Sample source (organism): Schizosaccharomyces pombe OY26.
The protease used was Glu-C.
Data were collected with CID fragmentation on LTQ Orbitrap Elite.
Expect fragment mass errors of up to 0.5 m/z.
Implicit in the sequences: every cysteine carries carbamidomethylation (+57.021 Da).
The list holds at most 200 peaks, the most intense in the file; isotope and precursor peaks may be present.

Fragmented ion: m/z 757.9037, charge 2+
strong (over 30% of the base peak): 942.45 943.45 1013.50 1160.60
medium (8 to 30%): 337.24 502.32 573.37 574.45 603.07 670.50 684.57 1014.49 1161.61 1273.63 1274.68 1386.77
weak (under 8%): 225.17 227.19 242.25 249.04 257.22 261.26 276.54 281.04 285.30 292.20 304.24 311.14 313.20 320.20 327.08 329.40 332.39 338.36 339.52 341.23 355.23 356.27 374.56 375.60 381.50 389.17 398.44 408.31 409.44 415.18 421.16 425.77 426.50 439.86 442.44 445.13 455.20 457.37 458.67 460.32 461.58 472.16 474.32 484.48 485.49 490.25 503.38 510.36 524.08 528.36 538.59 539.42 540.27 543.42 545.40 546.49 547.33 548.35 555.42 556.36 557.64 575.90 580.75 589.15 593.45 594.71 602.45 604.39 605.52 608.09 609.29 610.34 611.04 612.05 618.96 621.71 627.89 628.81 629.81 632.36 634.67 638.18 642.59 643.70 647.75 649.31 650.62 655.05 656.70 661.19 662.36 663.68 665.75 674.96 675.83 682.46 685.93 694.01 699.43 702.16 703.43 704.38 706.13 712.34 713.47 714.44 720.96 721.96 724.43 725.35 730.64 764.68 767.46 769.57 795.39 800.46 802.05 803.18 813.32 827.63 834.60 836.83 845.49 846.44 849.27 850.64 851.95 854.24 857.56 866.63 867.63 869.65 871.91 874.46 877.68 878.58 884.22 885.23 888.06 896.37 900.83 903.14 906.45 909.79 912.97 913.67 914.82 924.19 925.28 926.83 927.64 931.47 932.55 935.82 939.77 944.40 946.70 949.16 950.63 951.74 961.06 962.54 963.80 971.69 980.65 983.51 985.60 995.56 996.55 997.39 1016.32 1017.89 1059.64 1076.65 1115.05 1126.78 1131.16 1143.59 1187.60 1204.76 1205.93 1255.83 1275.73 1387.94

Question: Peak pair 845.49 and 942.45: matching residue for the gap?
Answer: The gap equals 96.96 and corresponds to proline (P), which has a residue mass of 97.05.

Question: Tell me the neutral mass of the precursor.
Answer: A neutral mass of 1513.793 Da follows from (m/z − 1.00728) × 2.

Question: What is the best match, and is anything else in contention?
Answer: {"KLIFAPSRYQYE": "near certain, 99%"}

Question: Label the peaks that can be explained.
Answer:
242.25	b2
337.24	b3-H2O
355.23	b3
356.27	b3 M+1
484.48	b4-H2O
502.32	b4
503.38	b4 M+1
545.40	a5
555.42	b5-H2O
573.37	b5
574.45	b5 M+1
603.07	b10(2+)
670.50	b6
684.57	b11(2+)
694.01	y11(2+)
845.49	y6
846.44	y6 M+1
913.67	b8
914.82	b8 M+1
942.45	y7
943.45	y7 M+1
1013.50	y8
1014.49	y8 M+1
1076.65	b9
1143.59	y9-NH3
1160.60	y9
1161.61	y9 M+1
1204.76	b10
1205.93	b10 M+1
1273.63	y10
1274.68	y10 M+1
1386.77	y11
1387.94	y11 M+1